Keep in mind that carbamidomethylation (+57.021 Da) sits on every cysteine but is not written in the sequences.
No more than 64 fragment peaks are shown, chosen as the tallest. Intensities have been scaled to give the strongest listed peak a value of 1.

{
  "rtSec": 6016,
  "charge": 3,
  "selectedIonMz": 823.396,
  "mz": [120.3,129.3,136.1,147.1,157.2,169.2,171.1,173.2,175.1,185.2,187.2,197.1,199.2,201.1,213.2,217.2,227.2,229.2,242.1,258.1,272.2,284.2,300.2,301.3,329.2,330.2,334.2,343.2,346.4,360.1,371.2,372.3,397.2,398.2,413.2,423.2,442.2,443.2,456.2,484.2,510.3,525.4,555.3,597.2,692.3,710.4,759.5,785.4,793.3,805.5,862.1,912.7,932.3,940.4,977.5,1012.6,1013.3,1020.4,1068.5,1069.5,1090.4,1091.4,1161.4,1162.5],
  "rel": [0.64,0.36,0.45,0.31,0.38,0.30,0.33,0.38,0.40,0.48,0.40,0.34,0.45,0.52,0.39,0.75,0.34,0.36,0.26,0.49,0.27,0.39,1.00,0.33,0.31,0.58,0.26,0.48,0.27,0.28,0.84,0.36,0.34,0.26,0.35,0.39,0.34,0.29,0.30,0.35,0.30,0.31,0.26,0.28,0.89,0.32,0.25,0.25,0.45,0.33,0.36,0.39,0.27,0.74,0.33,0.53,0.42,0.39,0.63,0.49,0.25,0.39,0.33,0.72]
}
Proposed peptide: ADAAM[+15.9949]LDELINNIQFTPGDFTR
Certainty: 90%
Modified residues: oxidation on M5
Chemical formula: C107H166N28O37S
Cleavages seen: 8 of 21
Observed mass: 2467.166 Da
Stretches of unproven order: A1-A3, M5-I13, P17-D19, F20-T21
Fragment matches: 169.2 b2-H2O, 175.1 y1, 258.1 b3, 329.2 b4, 423.2 y3, 692.3 y6, 793.3 y7, 940.4 y8, 1068.5 y9, 1069.5 y9 isotope

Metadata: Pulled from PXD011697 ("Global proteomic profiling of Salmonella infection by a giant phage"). The biological source of the sample is Salmonella phage SPN3US. Recorded for this sample: material: cells; medium: M9CA medium with glucose. The proteins underwent trypsin digestion. Instrument for these spectra: Orbitrap Fusion Lumos. Fragment m/z values are accurate only to about 0.5.